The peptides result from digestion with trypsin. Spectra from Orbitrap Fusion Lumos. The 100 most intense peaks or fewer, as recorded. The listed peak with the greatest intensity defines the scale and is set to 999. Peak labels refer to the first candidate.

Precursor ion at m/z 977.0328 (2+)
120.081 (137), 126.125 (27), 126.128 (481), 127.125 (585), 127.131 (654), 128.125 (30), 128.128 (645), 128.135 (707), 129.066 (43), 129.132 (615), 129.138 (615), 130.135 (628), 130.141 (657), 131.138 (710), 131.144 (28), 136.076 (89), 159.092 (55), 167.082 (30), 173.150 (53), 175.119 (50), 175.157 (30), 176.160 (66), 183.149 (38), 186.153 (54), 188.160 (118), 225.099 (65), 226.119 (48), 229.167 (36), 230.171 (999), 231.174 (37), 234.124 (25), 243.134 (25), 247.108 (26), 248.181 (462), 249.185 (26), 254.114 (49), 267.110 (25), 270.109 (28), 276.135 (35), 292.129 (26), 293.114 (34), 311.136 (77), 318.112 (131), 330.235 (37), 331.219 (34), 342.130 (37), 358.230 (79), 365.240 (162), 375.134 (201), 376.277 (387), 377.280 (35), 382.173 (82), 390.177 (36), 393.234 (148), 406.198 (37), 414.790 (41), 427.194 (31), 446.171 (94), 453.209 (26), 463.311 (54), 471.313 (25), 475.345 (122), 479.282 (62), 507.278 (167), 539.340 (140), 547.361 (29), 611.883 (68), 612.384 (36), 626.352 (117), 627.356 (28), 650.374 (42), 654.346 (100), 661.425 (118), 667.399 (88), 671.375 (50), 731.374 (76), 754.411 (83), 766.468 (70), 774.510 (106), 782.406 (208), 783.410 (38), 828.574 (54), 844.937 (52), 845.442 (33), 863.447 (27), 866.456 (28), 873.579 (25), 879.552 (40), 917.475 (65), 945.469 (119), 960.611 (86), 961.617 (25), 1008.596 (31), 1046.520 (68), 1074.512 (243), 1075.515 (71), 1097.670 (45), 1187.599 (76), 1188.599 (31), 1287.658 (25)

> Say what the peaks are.
376.277 [y1 +K[+229.1629]], 539.340 [y2 +Y], 667.399 [y3 +Q], 766.468 [y4 +V], 879.552 [y5 +L], 1008.596 [y6 +E], 393.234 [b1 +[+229.1629]-Y], 507.278 [b2 +N], 654.346 [b3 +F], 782.406 [b4 +Q], 945.469 [b5 +Y], 1074.512 [b6 +E], 1187.599 [b7 +L], 650.374 [y3-NH3], 365.240 [a1], 479.282 [a2], 626.352 [a3], 754.411 [a4], 917.475 [a5], 1046.520 [a6], 390.177 [NFQ internal], 406.198 [YEL internal], 120.081 [imm. F], 136.076 [imm. Y], 230.171 [cleaved tag], 126.125 [tag reporter], 126.128 [tag reporter], 127.125 [tag reporter], 127.131 [tag reporter], 128.125 [tag reporter], 128.128 [tag reporter], 128.135 [tag reporter], 129.132 [tag reporter], 129.138 [tag reporter], 130.135 [tag reporter], 130.141 [tag reporter], 131.138 [tag reporter], 131.144 [tag reporter], 231.174 [cleaved tag isotope], 377.280 [y1 isotope], 627.356 [a3 isotope], 783.410 [b4 isotope], 1075.515 [b6 isotope], 1188.599 [b7 isotope]

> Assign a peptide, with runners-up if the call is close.
[+229.1629]-YNFQYELVQYK[+229.1629]
How sure: 99%

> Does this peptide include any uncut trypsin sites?
No site was missed.

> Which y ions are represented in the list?
y1, y2, y3, y4, y5 and y6.